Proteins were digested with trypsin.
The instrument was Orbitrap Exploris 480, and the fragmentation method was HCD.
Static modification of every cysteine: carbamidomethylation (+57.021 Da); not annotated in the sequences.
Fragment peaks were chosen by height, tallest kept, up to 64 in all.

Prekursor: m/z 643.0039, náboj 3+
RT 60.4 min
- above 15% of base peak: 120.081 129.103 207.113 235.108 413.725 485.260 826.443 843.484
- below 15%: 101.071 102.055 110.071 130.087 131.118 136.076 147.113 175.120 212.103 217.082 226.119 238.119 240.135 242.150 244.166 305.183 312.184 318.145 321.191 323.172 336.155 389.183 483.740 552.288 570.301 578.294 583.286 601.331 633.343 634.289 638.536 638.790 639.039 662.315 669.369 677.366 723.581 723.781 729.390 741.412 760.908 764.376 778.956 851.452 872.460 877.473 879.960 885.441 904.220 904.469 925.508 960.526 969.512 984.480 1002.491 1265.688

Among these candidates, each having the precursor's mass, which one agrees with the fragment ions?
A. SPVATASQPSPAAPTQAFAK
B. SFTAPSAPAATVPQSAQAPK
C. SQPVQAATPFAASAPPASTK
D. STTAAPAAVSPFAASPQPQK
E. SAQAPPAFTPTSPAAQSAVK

Pick B, SFTAPSAPAATVPQSAQAPK.

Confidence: 0.99
Explained peaks: 101.071 (immonium Q) | 120.081 (immonium F) | 129.103 (y1-H2O) | 130.087 (y1-NH3) | 147.113 (y1) | 207.113 (a2) | 226.119 (PQ internal) | 235.108 (b2) | 240.135 (APA internal) | 244.166 (y2) | 318.145 (b3-H2O) | 336.155 (b3) | 389.183 (b4-H2O) | 413.725 (y8^2) | 583.286 (PQSAQA internal) | 601.331 (y6) | 633.343 (y13^2) | 662.315 (b7) | 729.390 (y7) | 760.908 (y16^2) | 826.443 (y8) | 925.508 (y9) | 984.480 (b11-H2O) | 1002.491 (b11) | 1265.688 (y13)